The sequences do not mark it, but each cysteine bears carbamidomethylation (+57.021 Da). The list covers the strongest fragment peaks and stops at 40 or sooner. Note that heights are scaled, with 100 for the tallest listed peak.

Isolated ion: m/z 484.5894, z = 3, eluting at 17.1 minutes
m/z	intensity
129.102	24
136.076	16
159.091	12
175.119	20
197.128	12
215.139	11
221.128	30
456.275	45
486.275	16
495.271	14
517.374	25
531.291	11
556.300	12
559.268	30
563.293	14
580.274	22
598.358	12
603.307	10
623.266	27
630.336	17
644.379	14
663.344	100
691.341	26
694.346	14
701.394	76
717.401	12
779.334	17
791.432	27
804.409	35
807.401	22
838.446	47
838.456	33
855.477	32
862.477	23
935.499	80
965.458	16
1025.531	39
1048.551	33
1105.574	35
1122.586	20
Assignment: TVEPYAKPLYDR
Match confidence: very strong, 99%
Calculated monoisotopic mass: 1450.7456 Da
Precursor mass error: +0.5 ppm
Bond coverage: 6 of 11
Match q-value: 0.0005
Source protein: Importin N-terminal domain-containing protein (CHLRE_12g520550v5, A0A2K3D415)
Location: 618-629
Observed mass: 1450.746 Da
Fragment assignments:
- y1 +R, 175.119
- y5, 663.344
- y6 +K, 791.432
- y7 +A, 862.477
- y8 +Y, 1025.531
- y9 +P, 1122.586
- y9-NH3, 1105.574
- imm(Y), 136.076

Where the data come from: The analysed material came from Chlamydomonas reinhardtii. Experimental condition: material: cells, membrane-enriched pellet; treatment: UV-B; time: 16 h; medium: High Salt Medium. enzyme=trypsin. Measured on Q Exactive HF.